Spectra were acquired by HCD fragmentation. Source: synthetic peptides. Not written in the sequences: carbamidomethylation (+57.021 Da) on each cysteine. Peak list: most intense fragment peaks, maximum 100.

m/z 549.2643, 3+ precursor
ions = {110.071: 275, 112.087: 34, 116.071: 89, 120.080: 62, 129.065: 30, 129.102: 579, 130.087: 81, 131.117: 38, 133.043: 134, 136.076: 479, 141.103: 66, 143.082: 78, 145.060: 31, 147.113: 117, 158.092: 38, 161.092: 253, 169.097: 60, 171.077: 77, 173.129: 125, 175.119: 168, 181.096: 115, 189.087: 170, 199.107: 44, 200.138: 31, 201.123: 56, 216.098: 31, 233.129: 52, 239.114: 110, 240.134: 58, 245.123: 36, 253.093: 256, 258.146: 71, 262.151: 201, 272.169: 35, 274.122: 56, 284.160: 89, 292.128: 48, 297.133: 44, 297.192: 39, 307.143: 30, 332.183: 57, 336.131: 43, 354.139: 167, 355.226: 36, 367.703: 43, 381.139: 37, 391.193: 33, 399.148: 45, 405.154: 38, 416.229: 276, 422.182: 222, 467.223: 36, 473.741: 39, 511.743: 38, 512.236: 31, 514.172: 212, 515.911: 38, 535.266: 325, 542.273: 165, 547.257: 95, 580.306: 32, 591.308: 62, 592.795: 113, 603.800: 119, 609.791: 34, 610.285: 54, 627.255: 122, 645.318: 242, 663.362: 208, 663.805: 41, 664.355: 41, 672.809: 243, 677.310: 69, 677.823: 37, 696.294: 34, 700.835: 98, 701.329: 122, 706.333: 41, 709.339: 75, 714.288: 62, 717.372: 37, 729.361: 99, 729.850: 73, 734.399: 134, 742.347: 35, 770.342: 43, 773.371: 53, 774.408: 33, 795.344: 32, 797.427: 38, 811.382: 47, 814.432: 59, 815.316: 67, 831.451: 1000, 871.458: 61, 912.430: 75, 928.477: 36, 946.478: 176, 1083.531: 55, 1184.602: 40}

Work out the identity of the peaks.
175.119 (y1) | 262.151 (y2) | 422.182 (y3) | 535.266 (y4) | 663.362 (y5) | 332.183 (y5(2+)) | 734.399 (y6) | 367.703 (y6(2+)) | 831.451 (y7) | 416.229 (y7(2+)) | 946.478 (y8) | 473.741 (y8(2+)) | 1083.531 (y9) | 542.273 (y9(2+)) | 592.795 (y10(2+)) | 672.809 (y11(2+)) | 189.087 (b2) | 158.092 (y1-17) | 245.123 (y2-17) | 405.154 (y3-17) | 717.372 (y6-17) | 814.432 (y7-17) | 663.805 (y11-18(2+)) | 171.077 (b2-18) | 284.160 (b3-18) | 547.257 (b10-18(2+)) | 603.800 (b11-18(2+)) | 161.092 (a2) | 141.103 (internal PA-28) | 169.097 (internal PA) | 173.129 (internal SL-28) | 200.138 (internal AK) | 201.123 (internal SL) | 239.114 (internal TH) | 253.093 (internal HD) | 274.122 (internal LC) | 297.192 (internal PAK) | 336.131 (internal THD-18) | 354.139 (internal THD) | 399.148 (internal CTH) | 514.172 (internal CTHD) | 110.071 (H immonium) | 112.087 (R-17 immonium) | 133.043 (C(cam) immonium)

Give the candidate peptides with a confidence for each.
TSLCTHDPAKICSR (very strong)